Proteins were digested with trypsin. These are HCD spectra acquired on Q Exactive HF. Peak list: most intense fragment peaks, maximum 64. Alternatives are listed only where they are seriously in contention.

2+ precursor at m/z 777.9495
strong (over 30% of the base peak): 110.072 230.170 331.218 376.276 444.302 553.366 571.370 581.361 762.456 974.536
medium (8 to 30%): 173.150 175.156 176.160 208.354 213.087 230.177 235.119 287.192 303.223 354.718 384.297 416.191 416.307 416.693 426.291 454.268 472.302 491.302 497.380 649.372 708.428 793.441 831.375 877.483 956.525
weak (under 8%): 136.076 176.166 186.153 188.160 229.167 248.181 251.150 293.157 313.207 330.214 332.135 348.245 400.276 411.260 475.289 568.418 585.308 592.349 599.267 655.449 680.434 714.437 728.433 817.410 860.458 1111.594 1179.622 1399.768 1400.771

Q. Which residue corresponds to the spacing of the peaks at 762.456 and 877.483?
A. Taking the difference yields 115.027, in agreement with aspartate (D), residue mass 115.027.

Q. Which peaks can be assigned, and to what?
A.
* 110.072 = imm. H
* 213.087 = int PD
* 230.170 = intact tag
* 235.119 = int HP
* 251.150 = int LH
* 303.223 = a_1
* 331.218 = b_1
* 376.276 = y_1
* 416.307 = a_2
* 426.291 = b_2-H2O
* 444.302 = b_2
* 491.302 = y_2
* 553.366 = a_3
* 581.361 = b_3
* 592.349 = y_3
* 599.267 = int PDLGTD
* 649.372 = y_4
* 762.456 = y_5
* 793.441 = b_5
* 860.458 = y_6-NH3
* 877.483 = y_6
* 956.525 = y_7-H2O
* 974.536 = y_7
* 1111.594 = y_8
* 1179.622 = b_9

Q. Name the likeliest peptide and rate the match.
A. [TMT6plex]-TLHPDLGTDK[TMT6plex]
Confidence: secure
Runners-up: none found

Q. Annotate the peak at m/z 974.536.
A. Peak m/z 974.536 -> y_7: the last 7 residues (PDLGTDK), charge 1+.

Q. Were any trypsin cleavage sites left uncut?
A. Count: 0.